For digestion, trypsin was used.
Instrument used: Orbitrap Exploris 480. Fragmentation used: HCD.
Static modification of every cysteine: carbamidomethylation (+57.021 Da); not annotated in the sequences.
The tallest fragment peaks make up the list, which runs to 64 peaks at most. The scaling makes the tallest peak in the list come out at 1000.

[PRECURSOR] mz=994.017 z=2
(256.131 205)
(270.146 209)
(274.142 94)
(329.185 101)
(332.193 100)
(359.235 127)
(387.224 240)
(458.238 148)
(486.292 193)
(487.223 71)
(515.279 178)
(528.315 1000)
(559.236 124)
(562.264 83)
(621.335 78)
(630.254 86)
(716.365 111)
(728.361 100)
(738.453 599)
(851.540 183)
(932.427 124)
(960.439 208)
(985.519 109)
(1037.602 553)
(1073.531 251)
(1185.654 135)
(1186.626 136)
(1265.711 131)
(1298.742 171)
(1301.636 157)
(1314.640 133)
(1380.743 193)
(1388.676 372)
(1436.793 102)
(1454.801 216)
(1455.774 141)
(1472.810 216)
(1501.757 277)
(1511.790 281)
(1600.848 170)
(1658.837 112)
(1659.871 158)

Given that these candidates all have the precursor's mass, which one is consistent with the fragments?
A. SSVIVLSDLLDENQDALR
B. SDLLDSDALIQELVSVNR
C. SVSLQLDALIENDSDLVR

Option A: SSVIVLSDLLDENQDALR. The b and y ions that match come to 12 for A, 0 for B and 4 for C.

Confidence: 99%
What each peak is:
359.235 → y3
716.365 → y6
960.439 → y8
1073.531 → y9
1186.626 → y10
1301.636 → y11
1388.676 → y12
1501.757 → y13
1600.848 → y14
274.142 → b3
387.224 → b4
486.292 → b5
256.131 → b3-H2O
985.519 → prec-NH3 2+
Looks chimeric with: GGTLFMDEVGELPLPVQGK, 2+, precursor 994.01. Ions: b4 329.185, y3 332.193, y5 528.315, y7 738.453, y8 851.540, y10 1037.602, y12 1265.711, y13 1380.743, y14 1511.790